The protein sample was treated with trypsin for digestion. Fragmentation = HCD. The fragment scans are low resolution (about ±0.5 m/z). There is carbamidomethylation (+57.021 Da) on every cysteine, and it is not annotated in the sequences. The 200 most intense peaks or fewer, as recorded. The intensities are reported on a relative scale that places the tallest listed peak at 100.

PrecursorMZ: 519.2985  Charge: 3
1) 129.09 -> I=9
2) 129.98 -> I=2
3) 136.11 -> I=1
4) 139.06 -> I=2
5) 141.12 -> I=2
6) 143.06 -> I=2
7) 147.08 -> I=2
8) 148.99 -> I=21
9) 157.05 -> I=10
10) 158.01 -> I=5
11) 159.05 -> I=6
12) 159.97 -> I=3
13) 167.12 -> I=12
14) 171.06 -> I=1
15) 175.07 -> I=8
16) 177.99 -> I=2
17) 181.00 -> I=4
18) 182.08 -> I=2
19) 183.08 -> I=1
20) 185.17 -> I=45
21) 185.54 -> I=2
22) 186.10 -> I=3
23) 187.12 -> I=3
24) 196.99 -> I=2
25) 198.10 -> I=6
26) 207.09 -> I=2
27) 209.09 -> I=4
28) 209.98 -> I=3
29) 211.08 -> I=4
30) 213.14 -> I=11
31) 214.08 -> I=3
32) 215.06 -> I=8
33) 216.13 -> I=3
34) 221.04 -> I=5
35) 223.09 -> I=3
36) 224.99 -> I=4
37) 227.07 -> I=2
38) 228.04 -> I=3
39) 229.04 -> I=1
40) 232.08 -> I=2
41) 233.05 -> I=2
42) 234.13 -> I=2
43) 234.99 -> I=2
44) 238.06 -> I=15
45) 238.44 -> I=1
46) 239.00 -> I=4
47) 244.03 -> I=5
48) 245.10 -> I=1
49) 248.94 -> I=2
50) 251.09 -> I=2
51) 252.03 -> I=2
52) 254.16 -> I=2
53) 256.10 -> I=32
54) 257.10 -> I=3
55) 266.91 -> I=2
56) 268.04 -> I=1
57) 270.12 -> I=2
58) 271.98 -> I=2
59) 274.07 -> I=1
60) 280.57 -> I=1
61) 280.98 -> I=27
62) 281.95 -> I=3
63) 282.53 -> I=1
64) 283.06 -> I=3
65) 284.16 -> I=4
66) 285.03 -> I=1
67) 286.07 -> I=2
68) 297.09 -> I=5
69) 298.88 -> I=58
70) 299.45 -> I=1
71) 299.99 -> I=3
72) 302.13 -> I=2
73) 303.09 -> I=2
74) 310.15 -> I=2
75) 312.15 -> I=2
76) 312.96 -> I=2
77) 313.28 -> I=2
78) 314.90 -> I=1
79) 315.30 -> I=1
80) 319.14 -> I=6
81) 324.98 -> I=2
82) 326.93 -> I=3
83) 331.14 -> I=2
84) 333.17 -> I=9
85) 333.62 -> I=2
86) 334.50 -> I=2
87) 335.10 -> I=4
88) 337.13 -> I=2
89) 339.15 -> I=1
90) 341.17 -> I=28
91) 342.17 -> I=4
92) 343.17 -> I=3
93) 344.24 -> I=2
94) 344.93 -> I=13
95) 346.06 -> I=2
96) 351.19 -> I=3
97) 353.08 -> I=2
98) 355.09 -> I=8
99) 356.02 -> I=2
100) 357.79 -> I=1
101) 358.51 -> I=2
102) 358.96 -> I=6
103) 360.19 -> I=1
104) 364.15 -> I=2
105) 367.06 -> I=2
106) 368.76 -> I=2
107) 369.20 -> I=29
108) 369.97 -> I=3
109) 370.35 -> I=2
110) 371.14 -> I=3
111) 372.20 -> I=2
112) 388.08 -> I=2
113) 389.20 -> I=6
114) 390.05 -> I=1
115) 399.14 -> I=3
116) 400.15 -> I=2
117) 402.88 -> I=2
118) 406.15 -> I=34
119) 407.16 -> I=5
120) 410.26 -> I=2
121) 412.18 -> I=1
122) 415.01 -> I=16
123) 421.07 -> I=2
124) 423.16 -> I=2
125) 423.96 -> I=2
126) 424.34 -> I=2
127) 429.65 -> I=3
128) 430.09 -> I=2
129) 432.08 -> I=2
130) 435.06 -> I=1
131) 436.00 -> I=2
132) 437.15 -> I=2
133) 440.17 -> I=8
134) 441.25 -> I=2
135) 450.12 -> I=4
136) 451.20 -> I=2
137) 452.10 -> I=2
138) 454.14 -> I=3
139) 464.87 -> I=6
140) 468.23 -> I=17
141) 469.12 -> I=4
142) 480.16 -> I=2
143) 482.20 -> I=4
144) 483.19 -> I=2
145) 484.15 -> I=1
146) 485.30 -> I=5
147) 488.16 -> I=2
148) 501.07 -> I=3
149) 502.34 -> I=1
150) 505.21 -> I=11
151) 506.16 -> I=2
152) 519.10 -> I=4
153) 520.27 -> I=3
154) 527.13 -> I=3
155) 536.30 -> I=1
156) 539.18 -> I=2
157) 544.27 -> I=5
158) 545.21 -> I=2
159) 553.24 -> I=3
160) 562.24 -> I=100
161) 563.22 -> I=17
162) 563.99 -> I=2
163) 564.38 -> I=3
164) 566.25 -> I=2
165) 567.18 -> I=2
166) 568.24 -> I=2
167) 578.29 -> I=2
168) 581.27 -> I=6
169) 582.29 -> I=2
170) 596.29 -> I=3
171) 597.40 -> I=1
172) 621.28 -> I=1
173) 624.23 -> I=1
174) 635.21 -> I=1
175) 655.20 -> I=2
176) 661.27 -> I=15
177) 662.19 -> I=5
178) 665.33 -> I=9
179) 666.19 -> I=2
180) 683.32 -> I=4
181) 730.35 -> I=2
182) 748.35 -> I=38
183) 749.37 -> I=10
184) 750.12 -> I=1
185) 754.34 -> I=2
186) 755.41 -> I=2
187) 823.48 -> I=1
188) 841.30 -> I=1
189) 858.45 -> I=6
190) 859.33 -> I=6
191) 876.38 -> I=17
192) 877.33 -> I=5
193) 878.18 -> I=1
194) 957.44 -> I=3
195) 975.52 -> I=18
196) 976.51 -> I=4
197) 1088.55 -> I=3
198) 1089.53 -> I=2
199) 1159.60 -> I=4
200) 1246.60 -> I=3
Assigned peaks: 175.07 -> y1 +R, 319.14 -> y3 +SG, 406.15 -> y4 +S, 505.21 -> y5 +V, 562.24 -> y6 +G, 661.27 -> y7 +V, 748.35 -> y8 +S, 876.38 -> y9 +Q, 975.52 -> y10 +V, 1088.55 -> y11 +I, 1159.60 -> y12 +A, 1246.60 -> y13 +S, 213.14 -> b2 +VL, 468.23 -> b5 +PSA, 581.27 -> b6 +I, 157.05 -> y1-H2O, 302.13 -> y3-NH3, 544.27 -> y6-H2O, 185.17 -> a2, 369.20 -> a4, 407.16 -> y4 iso1, 469.12 -> b5 iso1, 506.16 -> y5 iso1, 545.21 -> y6-H2O iso1, 563.22 -> y6 iso1, 582.29 -> b6 iso1, 662.19 -> y7 iso1, 749.37 -> y8 iso1, 877.33 -> y9 iso1, 1089.53 -> y11 iso1
Peptide call: VLPSAIVQSVGVSSGR
Confidence: confident
Modifications: none
Elemental formula: C67H118N20O22
Calculated monoisotopic mass: 1554.8730 Da
Share of listed intensity explained: 40%
Backbone bonds with an ion: 13 of 15
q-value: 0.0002
Measured neutral mass: 1554.874 Da
Residues the ladder does not order: V1-L2, S14-G15